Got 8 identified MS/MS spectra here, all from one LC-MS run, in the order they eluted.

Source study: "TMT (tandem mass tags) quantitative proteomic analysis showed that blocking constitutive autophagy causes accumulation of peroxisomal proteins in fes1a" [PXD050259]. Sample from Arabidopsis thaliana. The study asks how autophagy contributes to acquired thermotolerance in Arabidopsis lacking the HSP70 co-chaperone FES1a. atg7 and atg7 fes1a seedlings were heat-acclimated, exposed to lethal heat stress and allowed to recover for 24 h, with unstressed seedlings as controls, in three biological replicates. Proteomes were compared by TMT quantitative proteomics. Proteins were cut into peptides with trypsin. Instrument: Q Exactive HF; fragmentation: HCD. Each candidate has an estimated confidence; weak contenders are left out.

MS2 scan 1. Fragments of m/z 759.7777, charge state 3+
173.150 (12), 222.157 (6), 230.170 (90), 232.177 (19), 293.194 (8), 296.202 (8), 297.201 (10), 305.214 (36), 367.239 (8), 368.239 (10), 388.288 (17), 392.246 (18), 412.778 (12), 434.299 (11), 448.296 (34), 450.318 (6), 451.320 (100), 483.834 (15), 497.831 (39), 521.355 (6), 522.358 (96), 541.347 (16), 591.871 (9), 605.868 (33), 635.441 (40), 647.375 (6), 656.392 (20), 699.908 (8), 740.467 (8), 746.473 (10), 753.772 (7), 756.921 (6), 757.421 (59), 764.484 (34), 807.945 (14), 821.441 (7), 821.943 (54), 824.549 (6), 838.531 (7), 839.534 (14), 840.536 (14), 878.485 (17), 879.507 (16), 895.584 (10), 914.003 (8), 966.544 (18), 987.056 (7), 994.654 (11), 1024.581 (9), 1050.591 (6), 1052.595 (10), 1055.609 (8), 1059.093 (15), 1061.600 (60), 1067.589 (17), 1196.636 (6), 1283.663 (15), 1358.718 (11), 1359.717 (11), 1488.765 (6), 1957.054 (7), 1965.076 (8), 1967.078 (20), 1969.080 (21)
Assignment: [+304.2071]-SK[+304.2071]AVSETSDELAK[+304.2071] - 0.99
Assigned peaks: 451.320 y1+; 522.358 y2+; 635.441 y3+; 764.484 y4+; 879.507 y5+; 966.544 y6+; 1067.589 y7+; 1196.636 y8+; 1283.663 y9+; 392.246 b1+; 824.549 b2+; 412.778 b2++; 895.584 b3+; 448.296 b3++; 994.654 b4+; 497.831 b4++; 541.347 b5++; 605.868 b6++; 656.392 b7++; 699.908 b8++; 757.421 b9++; 821.943 b10++; 878.485 b11++; 914.003 b12++; 746.473 y4-H2O+; 753.772 p-H2O+++; 305.214 tag ion

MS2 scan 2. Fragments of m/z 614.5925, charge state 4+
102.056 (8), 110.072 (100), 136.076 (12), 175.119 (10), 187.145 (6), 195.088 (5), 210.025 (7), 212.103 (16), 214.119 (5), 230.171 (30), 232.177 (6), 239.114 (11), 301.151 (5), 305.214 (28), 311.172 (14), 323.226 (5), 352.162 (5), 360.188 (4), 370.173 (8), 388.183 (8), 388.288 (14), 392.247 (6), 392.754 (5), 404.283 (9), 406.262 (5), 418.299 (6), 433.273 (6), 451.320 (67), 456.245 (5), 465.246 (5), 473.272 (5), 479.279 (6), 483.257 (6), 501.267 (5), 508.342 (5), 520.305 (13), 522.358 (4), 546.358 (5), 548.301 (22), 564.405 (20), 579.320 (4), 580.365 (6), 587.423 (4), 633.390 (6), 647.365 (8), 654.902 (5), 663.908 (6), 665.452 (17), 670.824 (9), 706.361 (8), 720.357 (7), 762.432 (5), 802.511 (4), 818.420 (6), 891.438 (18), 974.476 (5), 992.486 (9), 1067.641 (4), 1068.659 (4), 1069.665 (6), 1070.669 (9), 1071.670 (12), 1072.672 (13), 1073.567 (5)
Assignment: [+304.2071]-QDVEDTHPNVLTHTIK[+304.2071] - 0.99
Assigned peaks: 451.320 y1+; 564.405 y2+; 665.452 y3+; 802.511 y4+; 663.908 y9++; 433.273 b1+; 548.301 b2+; 647.365 b3+; 891.438 b5+; 992.486 b6+; 670.824 b9++; 720.357 b10++; 392.754 y4-H2O++; 654.902 y9-H2O++; 974.476 b6-H2O+; 818.420 b12-H2O++; 520.305 a2+; 212.103 internal PN; 214.119 internal NV; 239.114 internal TH; 311.172 internal PNV; 102.056 Imm-E; 110.072 Imm-H; 305.214 tag ion

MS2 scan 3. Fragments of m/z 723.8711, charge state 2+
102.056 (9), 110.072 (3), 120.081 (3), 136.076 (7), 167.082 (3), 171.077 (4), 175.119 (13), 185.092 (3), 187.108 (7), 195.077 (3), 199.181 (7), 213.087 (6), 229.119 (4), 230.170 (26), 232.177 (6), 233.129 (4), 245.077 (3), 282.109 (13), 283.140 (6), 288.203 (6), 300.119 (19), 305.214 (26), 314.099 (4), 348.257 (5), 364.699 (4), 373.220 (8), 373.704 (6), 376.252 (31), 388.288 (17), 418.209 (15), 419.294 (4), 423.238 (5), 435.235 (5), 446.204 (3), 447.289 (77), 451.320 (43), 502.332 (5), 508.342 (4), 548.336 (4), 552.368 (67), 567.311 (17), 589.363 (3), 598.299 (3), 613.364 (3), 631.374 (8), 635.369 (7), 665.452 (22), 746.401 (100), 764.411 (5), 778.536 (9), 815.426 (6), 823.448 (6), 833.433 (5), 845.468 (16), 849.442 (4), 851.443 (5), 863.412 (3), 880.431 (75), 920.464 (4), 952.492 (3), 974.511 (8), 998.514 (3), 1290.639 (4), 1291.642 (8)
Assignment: [+304.2071]-FDPANYPYR - 0.95
Assigned peaks: 175.119 y1+; 435.235 y3+; 598.299 y4+; 880.431 y7+; 567.311 b2+; 849.442 b5+; 418.209 y3-NH3+; 863.412 y7-NH3+; 120.081 Imm-F; 136.076 Imm-Y; 305.214 tag ion
Probable second peptide in the scan: [+304.2071]-AAPSDVETSSK[+304.2071]DESVLITK[+304.2071] (4+, m/z 723.16): 447.289 b2+; 451.320 y1+; 552.368 y2+; 631.374 b4+; 665.452 y3+; 746.401 b5+; 778.536 y4+; 845.468 b6+; 974.511 b7+

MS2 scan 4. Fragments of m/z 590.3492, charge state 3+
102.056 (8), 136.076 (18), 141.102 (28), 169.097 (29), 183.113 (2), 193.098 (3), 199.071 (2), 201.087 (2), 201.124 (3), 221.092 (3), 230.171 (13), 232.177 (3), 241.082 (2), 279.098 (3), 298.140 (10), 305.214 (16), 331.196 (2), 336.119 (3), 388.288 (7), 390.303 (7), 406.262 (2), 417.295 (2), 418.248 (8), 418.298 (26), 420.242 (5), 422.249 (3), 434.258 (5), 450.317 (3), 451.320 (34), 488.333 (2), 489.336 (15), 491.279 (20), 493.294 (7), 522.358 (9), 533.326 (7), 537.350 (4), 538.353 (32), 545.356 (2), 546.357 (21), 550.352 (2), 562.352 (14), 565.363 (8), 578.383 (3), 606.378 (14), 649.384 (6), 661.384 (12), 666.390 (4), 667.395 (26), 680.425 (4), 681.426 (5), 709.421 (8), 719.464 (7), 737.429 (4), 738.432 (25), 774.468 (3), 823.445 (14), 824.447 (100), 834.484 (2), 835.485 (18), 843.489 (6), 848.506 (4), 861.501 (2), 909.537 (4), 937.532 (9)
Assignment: [+304.2071]-DLQLSVESAAK[+304.2071] - 0.90
Assigned peaks: 451.320 y1+; 522.358 y2+; 680.425 y4+; 420.242 b1+; 533.326 b2+; 661.384 b3+; 774.468 b4+; 861.501 b5+; 666.390 y10-H2O++; 843.489 b5-H2O+; 102.056 Imm-E; 305.214 tag ion
Probable second peptide in the scan: [+304.2071]-LAGYDIPAESK[+304.2071] (3+, m/z 591.34): 489.336 b2+; 538.353 y2+; 546.357 b3+; 667.395 y3+; 709.421 b4+; 738.432 y4+; 824.447 b5+; 835.485 y5+; 937.532 b6+

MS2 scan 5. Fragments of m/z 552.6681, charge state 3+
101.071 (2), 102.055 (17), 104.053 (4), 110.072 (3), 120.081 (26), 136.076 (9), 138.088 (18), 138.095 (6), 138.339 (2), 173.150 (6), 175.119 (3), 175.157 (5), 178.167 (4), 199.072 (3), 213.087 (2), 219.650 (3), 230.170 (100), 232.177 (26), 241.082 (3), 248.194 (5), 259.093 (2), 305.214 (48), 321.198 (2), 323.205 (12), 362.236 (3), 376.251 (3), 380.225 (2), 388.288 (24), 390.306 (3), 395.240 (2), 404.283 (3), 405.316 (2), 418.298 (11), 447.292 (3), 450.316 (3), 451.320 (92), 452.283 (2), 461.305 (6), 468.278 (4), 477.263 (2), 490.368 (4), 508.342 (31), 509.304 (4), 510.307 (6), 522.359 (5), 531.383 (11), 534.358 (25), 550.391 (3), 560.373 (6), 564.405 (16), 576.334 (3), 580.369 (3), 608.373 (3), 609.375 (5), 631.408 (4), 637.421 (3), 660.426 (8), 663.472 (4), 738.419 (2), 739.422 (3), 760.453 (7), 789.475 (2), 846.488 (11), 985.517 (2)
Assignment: [+304.2071]-LIEEGM[+15.9949]VLK[+304.2071] - 0.99
Assigned peaks: 451.320 y1+; 564.405 y2+; 663.472 y3+; 418.298 b1+; 531.383 b2+; 660.426 b3+; 789.475 b4+; 846.488 b5+; 390.306 a1+; 102.055 Imm-E; 104.053 Imm-M; 305.214 tag ion

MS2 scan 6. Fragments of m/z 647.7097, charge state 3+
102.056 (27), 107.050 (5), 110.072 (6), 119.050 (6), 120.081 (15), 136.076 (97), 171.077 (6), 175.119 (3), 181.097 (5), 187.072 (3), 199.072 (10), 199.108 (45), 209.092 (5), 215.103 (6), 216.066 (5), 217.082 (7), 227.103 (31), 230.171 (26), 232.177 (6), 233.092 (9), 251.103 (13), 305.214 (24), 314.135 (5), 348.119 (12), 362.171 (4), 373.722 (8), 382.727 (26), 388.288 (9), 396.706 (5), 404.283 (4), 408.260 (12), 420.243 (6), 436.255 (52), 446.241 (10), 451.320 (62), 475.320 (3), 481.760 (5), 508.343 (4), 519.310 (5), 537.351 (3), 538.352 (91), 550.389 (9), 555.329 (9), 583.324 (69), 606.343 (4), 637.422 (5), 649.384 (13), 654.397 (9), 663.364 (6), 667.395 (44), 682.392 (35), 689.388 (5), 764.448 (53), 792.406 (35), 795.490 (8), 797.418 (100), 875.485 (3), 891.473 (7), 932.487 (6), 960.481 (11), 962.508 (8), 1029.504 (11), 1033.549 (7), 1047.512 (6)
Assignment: [+304.2071]-DVSGEVAAIGTSVK[+304.2071] - 0.90
Assigned peaks: 451.320 y1+; 550.389 y2+; 637.422 y3+; 795.490 y5+; 420.243 b1+; 519.310 b2+; 606.343 b3+; 663.364 b4+; 792.406 b5+; 891.473 b6+; 962.508 b7+; 1033.549 b8+; 102.056 Imm-E; 305.214 tag ion

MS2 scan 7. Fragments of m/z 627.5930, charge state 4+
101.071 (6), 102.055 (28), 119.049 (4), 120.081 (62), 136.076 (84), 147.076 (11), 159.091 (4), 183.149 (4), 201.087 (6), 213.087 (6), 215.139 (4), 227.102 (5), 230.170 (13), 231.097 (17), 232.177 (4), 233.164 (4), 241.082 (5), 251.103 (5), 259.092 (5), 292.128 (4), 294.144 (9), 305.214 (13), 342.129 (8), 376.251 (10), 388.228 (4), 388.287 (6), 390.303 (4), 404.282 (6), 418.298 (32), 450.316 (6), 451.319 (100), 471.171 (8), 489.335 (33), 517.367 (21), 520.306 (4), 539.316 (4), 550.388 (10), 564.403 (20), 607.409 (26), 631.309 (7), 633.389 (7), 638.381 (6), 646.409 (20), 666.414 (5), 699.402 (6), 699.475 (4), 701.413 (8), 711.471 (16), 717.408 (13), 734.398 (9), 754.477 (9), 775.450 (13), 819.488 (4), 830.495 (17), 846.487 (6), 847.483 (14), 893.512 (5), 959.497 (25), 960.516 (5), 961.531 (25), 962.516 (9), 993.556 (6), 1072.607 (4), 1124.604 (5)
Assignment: [+304.2071]-LVEEADYQSTAELFGVK[+304.2071] - 0.99
Assigned peaks: 451.319 y1+; 550.388 y2+; 607.409 y3+; 754.477 y4+; 418.298 b1+; 517.367 b2+; 646.409 b3+; 775.450 b4+; 846.487 b5+; 390.303 a1+; 201.087 internal EA; 231.097 internal EE-CO; 241.082 internal EE-H2O; 259.092 internal EE; 292.128 internal YQ; 101.071 Imm-Q; 102.055 Imm-E; 120.081 Imm-F; 136.076 Imm-Y; 305.214 tag ion

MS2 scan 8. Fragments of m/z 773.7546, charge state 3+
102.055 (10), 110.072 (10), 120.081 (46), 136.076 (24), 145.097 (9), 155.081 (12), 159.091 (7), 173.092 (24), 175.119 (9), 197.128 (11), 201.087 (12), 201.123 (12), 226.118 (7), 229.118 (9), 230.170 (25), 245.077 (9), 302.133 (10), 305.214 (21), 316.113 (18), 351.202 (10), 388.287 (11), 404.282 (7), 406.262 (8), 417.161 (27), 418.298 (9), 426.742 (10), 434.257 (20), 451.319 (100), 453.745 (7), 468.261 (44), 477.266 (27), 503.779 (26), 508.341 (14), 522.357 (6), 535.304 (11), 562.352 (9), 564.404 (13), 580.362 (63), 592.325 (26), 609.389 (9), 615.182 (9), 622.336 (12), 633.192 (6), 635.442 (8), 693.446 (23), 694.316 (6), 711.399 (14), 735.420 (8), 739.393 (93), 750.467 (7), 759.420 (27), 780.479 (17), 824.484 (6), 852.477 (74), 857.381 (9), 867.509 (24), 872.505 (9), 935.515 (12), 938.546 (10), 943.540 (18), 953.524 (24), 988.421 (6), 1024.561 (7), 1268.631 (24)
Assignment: [+304.2071]-TEGFITAEDLASSLEK[+304.2071] - 0.99
Assigned peaks: 451.319 y1+; 580.362 y2+; 693.446 y3+; 780.479 y4+; 867.509 y5+; 434.257 y5++; 938.546 y6+; 406.262 b1+; 535.304 b2+; 592.325 b3+; 739.393 b4+; 852.477 b5+; 953.524 b6+; 1024.561 b7+; 1268.631 b9+; 562.352 y2-H2O+; 935.515 b6-H2O+; 711.399 a4+; 824.484 a5+; 145.097 internal TA-CO; 155.081 internal TA-H2O; 173.092 internal TA; 201.087 internal AE; 201.123 internal SL; 229.118 internal DL; 245.077 internal ED; 302.133 internal TAE; 316.113 internal AED; 417.161 internal TAED; 102.055 Imm-E; 120.081 Imm-F; 305.214 tag ion
Probable second peptide in the scan: [+304.2071]-DTTLNGAVEQMYTEMASR (3+, m/z 774.37): 175.119 y1+; 622.336 b3+; 694.316 y6+; 735.420 b4+; 857.381 y7+; 988.421 y8+